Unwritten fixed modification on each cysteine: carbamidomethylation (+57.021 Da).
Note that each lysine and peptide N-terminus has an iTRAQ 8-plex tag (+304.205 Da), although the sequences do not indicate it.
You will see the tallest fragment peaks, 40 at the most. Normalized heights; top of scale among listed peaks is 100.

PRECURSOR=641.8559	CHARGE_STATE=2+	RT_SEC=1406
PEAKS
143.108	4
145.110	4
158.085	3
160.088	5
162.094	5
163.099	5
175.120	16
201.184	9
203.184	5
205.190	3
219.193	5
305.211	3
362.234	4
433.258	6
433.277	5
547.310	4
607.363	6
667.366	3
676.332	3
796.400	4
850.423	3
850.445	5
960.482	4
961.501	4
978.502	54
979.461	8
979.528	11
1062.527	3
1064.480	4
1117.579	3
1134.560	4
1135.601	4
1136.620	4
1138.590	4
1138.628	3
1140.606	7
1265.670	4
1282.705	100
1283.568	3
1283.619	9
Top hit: QNEFSVVR
Confidence: 0.90
Elemental formula: C49[13C]7H91N16[15N]O17
Theoretical neutral mass: 1281.6984 Da
Matched intensity: 40%
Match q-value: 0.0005
Taxon: Felis catus
Neutral mass: 1281.697 Da
Fragment assignments: 175.12 = y(1), 607.36 = y(5), 850.45 = y(7), 433.28 = b(1), 547.31 = b(2), 1282.71 = p

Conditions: Sample organism: Felis catus. Recorded for this sample: time: 7 days post-infection. Protease used: trypsin. Which instrument? TripleTOF 5600.